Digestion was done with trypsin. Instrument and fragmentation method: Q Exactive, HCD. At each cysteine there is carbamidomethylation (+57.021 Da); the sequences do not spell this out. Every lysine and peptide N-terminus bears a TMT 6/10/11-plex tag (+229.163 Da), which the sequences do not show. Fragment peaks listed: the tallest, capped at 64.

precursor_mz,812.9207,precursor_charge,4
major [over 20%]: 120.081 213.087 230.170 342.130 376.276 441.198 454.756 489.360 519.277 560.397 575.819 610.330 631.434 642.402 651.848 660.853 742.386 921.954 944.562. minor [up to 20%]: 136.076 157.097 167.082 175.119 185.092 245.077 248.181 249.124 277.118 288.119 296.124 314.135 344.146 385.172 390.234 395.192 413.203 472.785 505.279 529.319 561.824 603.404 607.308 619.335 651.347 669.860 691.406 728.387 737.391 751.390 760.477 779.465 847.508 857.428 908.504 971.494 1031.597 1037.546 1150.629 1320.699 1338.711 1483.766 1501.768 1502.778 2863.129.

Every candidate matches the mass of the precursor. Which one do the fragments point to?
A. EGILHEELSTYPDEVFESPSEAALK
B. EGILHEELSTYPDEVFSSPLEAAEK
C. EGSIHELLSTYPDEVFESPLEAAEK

A

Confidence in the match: very high
Labelled peaks:
120.081: immonium F
136.076: immonium Y
157.097: int SP-28
167.082: int SP-18
185.092: int SP
213.087: int PD
230.170: whole tag
245.077: int DE
249.124: int FE-28
277.118: int FE
288.119: int SEA
296.124: int ESP-18
314.135: int ESP
342.130: int PDE
344.146: int DEV
376.276: y1
385.172: int PSEA
390.234: b5(2+)
441.198: int PDEV
454.756: b6(2+)
472.785: y7(2+)
489.360: y2
519.277: b7(2+)
529.319: b3
560.397: y3
575.819: b8(2+)
610.330: b9-18(2+)
619.335: b9(2+)
631.434: y4
642.402: b4
660.853: b10-18(2+)
669.860: b10(2+)
742.386: b11-18(2+)
751.390: b11(2+)
760.477: y5
779.465: b5
847.508: y6
857.428: b13(2+)
908.504: b6
921.954: b14(2+)
944.562: y7
971.494: b15(2+)
1031.597: y8
1037.546: b7
1150.629: b8
1320.699: b10-18
1338.711: b10
1483.766: b11-18
1501.768: b11
1502.778: b11 iso1